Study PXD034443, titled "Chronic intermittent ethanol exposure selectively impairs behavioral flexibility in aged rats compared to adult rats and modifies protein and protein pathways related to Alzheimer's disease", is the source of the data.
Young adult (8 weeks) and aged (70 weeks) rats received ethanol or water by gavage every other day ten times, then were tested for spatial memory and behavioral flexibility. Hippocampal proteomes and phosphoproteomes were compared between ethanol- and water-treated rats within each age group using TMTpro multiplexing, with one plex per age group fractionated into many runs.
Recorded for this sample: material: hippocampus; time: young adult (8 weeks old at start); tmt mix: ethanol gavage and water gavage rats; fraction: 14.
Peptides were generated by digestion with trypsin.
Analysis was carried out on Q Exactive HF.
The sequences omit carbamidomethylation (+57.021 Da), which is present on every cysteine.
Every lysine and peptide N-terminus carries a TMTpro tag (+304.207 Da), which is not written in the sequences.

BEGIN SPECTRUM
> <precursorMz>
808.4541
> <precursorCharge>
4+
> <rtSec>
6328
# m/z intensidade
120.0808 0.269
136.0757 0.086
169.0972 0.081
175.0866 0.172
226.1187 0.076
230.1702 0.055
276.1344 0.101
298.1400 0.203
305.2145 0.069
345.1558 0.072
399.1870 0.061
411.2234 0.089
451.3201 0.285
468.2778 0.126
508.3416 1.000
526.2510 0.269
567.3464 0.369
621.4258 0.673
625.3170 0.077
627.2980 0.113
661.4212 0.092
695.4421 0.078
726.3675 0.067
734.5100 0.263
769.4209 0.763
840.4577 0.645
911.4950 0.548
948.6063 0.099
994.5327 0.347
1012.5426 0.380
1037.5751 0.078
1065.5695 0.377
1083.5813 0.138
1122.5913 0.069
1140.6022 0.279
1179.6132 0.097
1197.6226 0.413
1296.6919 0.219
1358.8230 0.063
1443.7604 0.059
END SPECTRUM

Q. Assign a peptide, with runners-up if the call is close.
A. YVW[Oxidation]AATAGGVFQSITPAEIDVIIGK
How sure: 90%
Other possibilities: -

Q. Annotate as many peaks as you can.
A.
- 120.0808: F immonium
- 136.0757: Y immonium
- 169.0972: int PA
- 276.1344: int FQ
- 298.1400: int PAE
- 305.2145: whole tag
- 345.1558: int W[Oxidation]AA
- 399.1870: int TPAE
- 411.2234: int PAEI
- 451.3201: y1
- 468.2778: b1
- 508.3416: y2
- 526.2510: int PAEID
- 567.3464: b2
- 621.4258: y3
- 625.3170: int PAEIDV
- 734.5100: y4
- 769.4209: b3
- 840.4577: b4
- 911.4950: b5
- 948.6063: y6
- 994.5327: b6-H2O
- 1012.5426: b6
- 1065.5695: b7-H2O
- 1083.5813: b7
- 1122.5913: b8-H2O
- 1140.6022: b8
- 1179.6132: b9-H2O
- 1197.6226: b9
- 1296.6919: b10
- 1358.8230: y10
- 1443.7604: b11